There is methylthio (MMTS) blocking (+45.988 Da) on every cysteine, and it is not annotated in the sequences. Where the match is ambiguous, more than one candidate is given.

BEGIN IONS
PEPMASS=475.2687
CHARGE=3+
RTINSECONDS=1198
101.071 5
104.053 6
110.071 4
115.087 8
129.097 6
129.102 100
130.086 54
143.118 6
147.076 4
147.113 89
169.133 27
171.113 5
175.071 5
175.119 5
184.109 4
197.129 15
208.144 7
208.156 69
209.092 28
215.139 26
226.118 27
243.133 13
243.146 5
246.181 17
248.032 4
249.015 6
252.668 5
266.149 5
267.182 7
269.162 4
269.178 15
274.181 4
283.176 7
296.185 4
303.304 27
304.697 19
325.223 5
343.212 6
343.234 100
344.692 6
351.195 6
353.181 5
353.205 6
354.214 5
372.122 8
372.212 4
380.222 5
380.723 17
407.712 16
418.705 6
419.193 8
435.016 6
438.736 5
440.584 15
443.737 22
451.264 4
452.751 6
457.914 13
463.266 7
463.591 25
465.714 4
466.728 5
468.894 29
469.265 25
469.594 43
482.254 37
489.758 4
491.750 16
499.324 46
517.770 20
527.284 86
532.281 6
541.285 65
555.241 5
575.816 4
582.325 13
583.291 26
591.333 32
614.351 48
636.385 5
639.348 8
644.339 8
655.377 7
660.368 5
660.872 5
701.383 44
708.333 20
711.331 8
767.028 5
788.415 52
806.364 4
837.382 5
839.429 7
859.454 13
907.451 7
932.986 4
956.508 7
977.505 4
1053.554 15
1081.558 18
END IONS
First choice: NKKPPASSN(+0.98)GVPVK, probability 99%
Formula: C62H106N18O20 | Calculated monoisotopic mass: 1422.7831 Da | Intensity explained: 61% | Bonds covered: 13 of 13 | Source protein: Actin filament-associated protein 1 (Afap1, Q80YS6) | Protein positions: 514-527 | Precursor neutral mass: 1422.784 Da
Interpreted peaks:
y1-H2O+ 129.102
y1-NH3+ 130.086
int SS-CO 147.076
y1+ 147.113
int VP-CO 169.133
int SS 175.071
int VP 197.129
b2-NH3+ 226.118
b2+ 243.146
y2+ 246.181
int PPA 266.149
b5++ 283.176
y3-H2O+ 325.223
y3+ 343.234
y7++ 351.195
int PPAS 353.181
b7-H2O++ 353.205
b3-NH3+ 354.214
b4-NH3+ 451.264
precursor-H2O+++ 469.265
precursor-NH3+++ 469.594
b10++ 491.750
y5+ 499.324
y11++ 527.284
b11-H2O++ 532.281
b11++ 541.285
int PPASSN(+0.98) 555.241
y12-H2O++ 582.325
y12++ 591.333
y6+ 614.351
b6+ 636.385
b13++ 639.348
y13++ 655.377
y7+ 701.383
y8+ 788.415
y9+ 859.454
y10+ 956.508
y11+ 1053.554
b11+ 1081.558

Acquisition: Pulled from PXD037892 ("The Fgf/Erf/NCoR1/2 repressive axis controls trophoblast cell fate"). The sample comes from Mus musculus. Sample details: strain: TSGFP trophoblast stem cell line; material: trophoblast stem cells; genotype: Tbl1x-3xFlag overexpression; treatment: PD0325901; dose: 3 µM; extract: anti-FLAG co-immunoprecipitation of nuclear extract, on-bead digest; method: Q Exactive HF. Cleaved with trypsin. Fragmentation by HCD.